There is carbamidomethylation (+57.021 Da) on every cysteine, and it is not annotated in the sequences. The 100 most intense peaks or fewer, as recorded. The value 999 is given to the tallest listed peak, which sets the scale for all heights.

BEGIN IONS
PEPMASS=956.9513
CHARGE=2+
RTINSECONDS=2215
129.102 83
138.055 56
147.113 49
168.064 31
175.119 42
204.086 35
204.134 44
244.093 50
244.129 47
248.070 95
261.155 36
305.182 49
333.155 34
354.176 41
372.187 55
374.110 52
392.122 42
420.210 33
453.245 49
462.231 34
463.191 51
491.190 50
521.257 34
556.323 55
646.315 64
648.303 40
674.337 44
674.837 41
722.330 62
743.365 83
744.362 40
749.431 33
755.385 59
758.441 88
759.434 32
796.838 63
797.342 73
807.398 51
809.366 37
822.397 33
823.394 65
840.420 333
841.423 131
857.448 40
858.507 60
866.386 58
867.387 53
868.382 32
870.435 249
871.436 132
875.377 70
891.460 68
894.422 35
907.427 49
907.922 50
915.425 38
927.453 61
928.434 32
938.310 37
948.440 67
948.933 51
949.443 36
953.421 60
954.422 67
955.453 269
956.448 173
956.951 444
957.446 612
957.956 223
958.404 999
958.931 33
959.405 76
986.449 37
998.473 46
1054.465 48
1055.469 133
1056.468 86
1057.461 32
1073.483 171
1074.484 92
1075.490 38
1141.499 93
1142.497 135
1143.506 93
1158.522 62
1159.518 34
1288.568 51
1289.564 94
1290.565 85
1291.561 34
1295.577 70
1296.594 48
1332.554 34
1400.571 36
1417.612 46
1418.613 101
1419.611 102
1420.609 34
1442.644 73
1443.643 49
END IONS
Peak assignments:
* 147.113 = y1+
* 261.155 = y2+
* 462.231 = y4+
* 646.315 = y6+
* 743.365 = y7+
* 840.420 = y8+
* 927.453 = y9+
* 1158.522 = y11+
* 1295.577 = y12+
* 1442.644 = y13+
* 928.434 = y17++
* 372.187 = b4+
* 755.385 = b7+
* 915.425 = b8+
* 986.449 = b9+
* 1073.483 = b10+
* 244.129 = y2-NH3+
* 823.394 = y8-NH3+
* 1141.499 = y11-NH3+
* 354.176 = b4-H2O+
* 453.245 = b5-H2O+
* 1055.469 = b10-H2O+
* 875.377 = b17-NH3++
* 129.102 = a2+
* 948.440 = p-NH3++
* 956.951 = p++
* 744.362 = y7+ isotope
* 841.423 = y8+ isotope
* 957.446 = p++ isotope
* 957.956 = p++ 2nd isotope
* 1056.468 = b10-H2O+ isotope
* 1074.484 = b10+ isotope
* 1075.490 = b10+ 2nd isotope
* 1159.518 = y11+ isotope
* 1443.643 = y13+ isotope
Peptide: GVNTVFHCASPPPSSNNK
Certainty: firm
Alternatives: -
Mods: only the fixed ones
Error: -0.9 ppm
Matched intensity: 42%
Cleavages seen: 13 of 17
Protein: Sterol-4-alpha-carboxylate 3-dehydrogenase, decarboxylating (NSDHL, Q15738)
Location: 97-114
Protein's organism: Homo sapiens
Measured neutral mass: 1911.888 Da
Order not fixed by the main ion series: V2-T4, P13-S14, S15-N16

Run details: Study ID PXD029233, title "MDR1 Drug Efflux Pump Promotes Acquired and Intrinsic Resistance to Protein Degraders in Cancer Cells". The sample material stems from Homo sapiens. Sample conditions: strain: SUM159; material: cancer cells; resistance: MZ1-resistant; extract: total proteome. Digestion was done with trypsin. The fragments were produced by HCD.